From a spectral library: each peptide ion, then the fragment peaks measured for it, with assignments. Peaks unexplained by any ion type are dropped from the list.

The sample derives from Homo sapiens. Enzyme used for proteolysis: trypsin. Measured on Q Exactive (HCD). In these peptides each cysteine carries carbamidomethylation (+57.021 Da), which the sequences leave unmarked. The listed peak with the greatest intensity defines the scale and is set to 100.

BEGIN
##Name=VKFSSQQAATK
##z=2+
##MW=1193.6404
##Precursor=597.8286
[84.045,5.0] (immonium Q-NH3)
[84.081,17.1] (immonium K-NH3)
[101.072,5.6] (immonium Q)
[120.081,3.2] (immonium F)
[129.103,100.0] (y1-H2O)
[130.086,7.3] (y1-NH3)
[147.113,12.4] (y1)
[228.171,11.0] (b2)
[248.161,3.0] (y2)
[319.196,2.9] (y3)
[375.239,2.7] (b3)
[390.237,2.1] (y4)
[539.285,1.7] (y10-H2O²⁺)
[548.293,9.3] (y10²⁺)
[733.378,3.0] (y7)
[820.414,10.1] (y8)
[967.484,22.7] (y9)
END
ID confidence: 99%

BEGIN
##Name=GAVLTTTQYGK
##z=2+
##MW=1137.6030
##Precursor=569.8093
[101.071,16.3] (a2)
[129.066,13.2] (b2)
[129.103,35.4] (y1-H2O)
[130.086,9.9] (y1-NH3)
[136.076,35.7] (immonium Y)
[147.113,14.9] (y1)
[185.092,8.2] (internal TT-H2O)
[185.165,13.5] (internal VL-CO)
[187.143,6.1] (internal LT-CO)
[203.103,5.8] (internal TT)
[204.134,19.3] (y2)
[213.160,8.1] (internal VL)
[215.140,9.0] (internal LT)
[228.134,94.2] (b3)
[230.114,10.3] (internal TQ)
[313.223,6.6] (a4)
[341.219,5.4] (b4)
[367.197,31.7] (y3)
[447.240,7.5] (y8-H2O²⁺)
[478.230,10.0] (y4-NH3)
[495.254,12.8] (y4)
[496.771,8.6] (y9-H2O²⁺)
[596.306,24.7] (y5)
[697.348,36.8] (y6)
[798.399,100.0] (y7)
[893.467,12.2] (y8-H2O)
[911.485,46.4] (y8)
END
ID confidence: 99%

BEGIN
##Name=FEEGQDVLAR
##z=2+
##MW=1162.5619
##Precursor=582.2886
[101.071,4.1] (immonium Q)
[102.055,8.2] (immonium E)
[120.081,100.0] (immonium F)
[175.119,18.4] (y1)
[246.156,8.4] (y2)
[249.123,62.7] (a2)
[277.118,33.5] (b2)
[359.239,11.1] (y3)
[458.306,14.0] (y4)
[573.335,16.4] (y5)
[701.395,5.2] (y6)
[758.413,37.4] (y7)
[869.453,9.3] (y8-H2O)
[887.460,51.6] (y8)
[998.483,5.1] (y9-H2O)
[999.469,3.1] (y9-NH3)
[1016.491,9.1] (y9)
END
ID confidence: 99%